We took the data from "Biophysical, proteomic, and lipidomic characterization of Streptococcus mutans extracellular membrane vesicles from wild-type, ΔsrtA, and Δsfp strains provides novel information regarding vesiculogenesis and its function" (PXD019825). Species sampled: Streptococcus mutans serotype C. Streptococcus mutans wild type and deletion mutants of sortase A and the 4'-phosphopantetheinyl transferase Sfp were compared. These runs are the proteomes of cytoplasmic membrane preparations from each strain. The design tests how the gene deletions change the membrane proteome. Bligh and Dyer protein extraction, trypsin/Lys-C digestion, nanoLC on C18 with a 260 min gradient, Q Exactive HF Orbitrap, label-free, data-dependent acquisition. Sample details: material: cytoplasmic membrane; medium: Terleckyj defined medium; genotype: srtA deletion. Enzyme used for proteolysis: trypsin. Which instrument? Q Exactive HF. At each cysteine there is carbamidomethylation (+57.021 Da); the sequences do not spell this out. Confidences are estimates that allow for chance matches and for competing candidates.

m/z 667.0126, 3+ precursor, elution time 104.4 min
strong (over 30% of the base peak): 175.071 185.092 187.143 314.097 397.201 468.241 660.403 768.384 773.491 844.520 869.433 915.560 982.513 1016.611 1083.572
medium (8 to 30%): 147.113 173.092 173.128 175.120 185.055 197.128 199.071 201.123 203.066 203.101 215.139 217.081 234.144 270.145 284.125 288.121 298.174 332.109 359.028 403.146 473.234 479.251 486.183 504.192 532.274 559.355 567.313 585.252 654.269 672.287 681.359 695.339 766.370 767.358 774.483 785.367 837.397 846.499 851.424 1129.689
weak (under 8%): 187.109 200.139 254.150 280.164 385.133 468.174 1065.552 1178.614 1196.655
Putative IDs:
1. DSEATVSLLTITSNVAYSK, probability 99%
Molecular formula: C86H143N21O33
Mass error: +0.1 ppm
Bonds covered: 15 of 18
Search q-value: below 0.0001
Species: Streptococcus mutans
Observed mass: 1998.016 Da
Fragment ions: y1 at 147.113; y2 at 234.144; y3 at 397.201; y4 at 468.241; y5 at 567.313; y6 at 681.359; y7 at 768.384; y8 at 869.433; y9 at 982.513; y10 at 1083.572; y11 at 1196.655; b2 at 203.066; b3 at 332.109; b4 at 403.146; b5 at 504.192; y8-H2O at 851.424; y10-H2O at 1065.552; b2-H2O at 185.055; b3-H2O at 314.097; b4-H2O at 385.133; b5-H2O at 486.183; b6-H2O at 585.252; b7-H2O at 672.287; b8-H2O at 785.367; a2 at 175.071; internal-AT at 173.092; internal-TV-CO at 173.128; internal-VS at 187.109; internal-LT-CO at 187.143; internal-LT-H2O at 197.128; internal-SE-H2O at 199.071; internal-TV at 201.123; internal-LT at 215.139; internal-SE at 217.081; internal-SEA at 288.121